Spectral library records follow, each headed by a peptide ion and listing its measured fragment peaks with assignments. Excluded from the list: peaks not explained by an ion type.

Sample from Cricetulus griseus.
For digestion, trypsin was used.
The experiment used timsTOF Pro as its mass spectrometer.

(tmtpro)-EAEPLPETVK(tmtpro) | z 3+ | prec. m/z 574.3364
[877.520, 5] <y5>
[844.481, 24] <b5>
[780.480, 2] <y4>
[731.396, 3] <b4>
[651.449, 12] <y3>
[634.338, 100] <b3>
[606.347, 10] <a3>
[550.387, 19] <y2>
[505.293, 26] <b2>
[451.317, 30] <y1>
[434.255, 10] <b1>
Assignment confidence: very high, 99%

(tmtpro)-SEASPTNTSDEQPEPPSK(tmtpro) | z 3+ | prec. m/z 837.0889
[1405.631, 8] <b11-H2O>
[1179.587, 4] <b9>
[1161.566, 6] <b9-H2O>
[1092.554, 18] <b8>
[1074.540, 5] <b8-H2O>
[1069.596, 4] <y7-NH3>
[991.512, 5] <b7>
[958.550, 34] <y6>
[877.455, 6] <b6>
[861.503, 5] <y5>
[732.456, 100] <y4>
[679.355, 28] <b4>
[635.402, 12] <y3>
[592.324, 10] <b3>
[538.349, 5] <y2>
[451.324, 2] <y1>
[305.216, 2] <intact tag>
[199.107, 7] <internal-PT>
Assignment confidence: very high, 99%

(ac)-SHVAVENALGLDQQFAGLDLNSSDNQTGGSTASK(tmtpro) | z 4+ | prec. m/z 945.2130
[1504.738, 69] <b14>
[1487.733, 15] <b14-NH3>
[1358.658, 15] <b13-H2O>
[1133.600, 17] <b11>
[1020.505, 26] <b10>
[1012.555, 78] <y8>
[963.488, 91] <b9>
[911.510, 59] <y7>
[854.487, 55] <y6>
[850.404, 91] <b8>
[822.407, 15] <a8>
[779.374, 42] <b7>
[763.863, 15] <y13-NH3(2+)>
[710.435, 75] <y4>
[665.328, 51] <b6>
[616.312, 30] <b12-NH3(2+)>
[609.390, 70] <y3>
[567.300, 19] <b11(2+)>
[538.352, 100] <y2>
[536.285, 40] <b5>
[451.318, 66] <y1>
[437.211, 20] <b4>
[366.177, 29] <b3>
[120.082, 46] <immonium F>
[115.051, 15] <internal-GG>
[110.072, 71] <immonium H>
Assignment confidence: very high, 99%